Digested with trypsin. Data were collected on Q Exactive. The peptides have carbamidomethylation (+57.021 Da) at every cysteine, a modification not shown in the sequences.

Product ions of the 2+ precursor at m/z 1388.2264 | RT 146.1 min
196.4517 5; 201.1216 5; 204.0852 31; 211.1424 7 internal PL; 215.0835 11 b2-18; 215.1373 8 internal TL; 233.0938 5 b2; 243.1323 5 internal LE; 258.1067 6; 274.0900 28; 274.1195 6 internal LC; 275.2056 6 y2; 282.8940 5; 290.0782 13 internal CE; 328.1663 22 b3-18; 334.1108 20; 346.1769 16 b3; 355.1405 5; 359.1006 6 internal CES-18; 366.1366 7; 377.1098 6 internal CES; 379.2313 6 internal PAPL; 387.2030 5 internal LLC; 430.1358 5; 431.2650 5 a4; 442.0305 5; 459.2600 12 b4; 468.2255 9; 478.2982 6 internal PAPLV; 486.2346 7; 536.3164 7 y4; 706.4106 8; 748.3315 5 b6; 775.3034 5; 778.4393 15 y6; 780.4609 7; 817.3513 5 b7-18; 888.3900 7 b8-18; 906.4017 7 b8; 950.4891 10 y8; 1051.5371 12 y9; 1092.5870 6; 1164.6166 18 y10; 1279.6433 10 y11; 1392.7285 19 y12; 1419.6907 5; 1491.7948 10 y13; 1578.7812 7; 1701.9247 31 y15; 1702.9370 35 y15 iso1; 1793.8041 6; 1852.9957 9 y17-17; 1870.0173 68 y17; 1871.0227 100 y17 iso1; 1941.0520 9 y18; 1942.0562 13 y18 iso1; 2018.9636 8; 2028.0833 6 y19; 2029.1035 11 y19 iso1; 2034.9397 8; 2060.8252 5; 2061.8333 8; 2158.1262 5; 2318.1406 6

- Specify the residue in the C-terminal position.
  That is lysine (K).

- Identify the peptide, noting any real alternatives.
    MTLLCESAPAPLVLDLTGDLENFKK [90%]

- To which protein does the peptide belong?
  Rho GDP-dissociation inhibitor 1 (ARHGDIA, A0A671YPH1), residues 75 to 99.

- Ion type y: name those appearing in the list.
  y2, y4, y6, y8, y9, y10, y11, y12, y13, y15, y17, y18 and y19.

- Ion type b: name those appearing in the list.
  b2, b3, b4, b6 and b8.